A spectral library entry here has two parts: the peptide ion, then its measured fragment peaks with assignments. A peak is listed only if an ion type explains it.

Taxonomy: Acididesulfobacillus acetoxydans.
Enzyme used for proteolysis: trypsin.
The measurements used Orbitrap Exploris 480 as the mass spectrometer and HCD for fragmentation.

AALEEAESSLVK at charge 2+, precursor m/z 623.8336
991.499,1.00 (y9)|862.457,1.00 (y8)|733.412,0.58 (y7)|129.103,0.49 (y1-H2O)|147.114,0.43 (y1)|143.082,0.31 (b2)|115.087,0.29 (a2)|662.375,0.27 (y6)|
256.167,0.27 (b3)|533.329,0.26 (y5)|1104.582,0.24 (y10)|130.087,0.21 (y1-NH3)|844.441,0.21 (y8-H2O)|102.055,0.20 (Imm-E)|973.480,0.15 (y9-H2O)
Certainty: 99%

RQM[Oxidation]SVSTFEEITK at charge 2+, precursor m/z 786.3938
754.394,1.00 (precursor-CH4SO²⁺)|1211.552,0.33 (b10)|248.162,0.32 (y2)|777.384,0.16 (precursor-H2O²⁺)|129.103,0.16 (y1-H2O)|1324.638,0.14 (b11)|1082.502,0.12 (b9)|147.114,0.10 (y1)|
1260.625,0.09 (b11-CH4SO)|541.751,0.08 (b9²⁺)|361.247,0.08 (y3)|954.458,0.08 (b8 isotope)|953.451,0.07 (b8)|618.308,0.07 (b5)|806.388,0.07 (b7)|230.150,0.05 (y2-H2O)|
130.087,0.04 (y1-NH3)
Certainty: 99%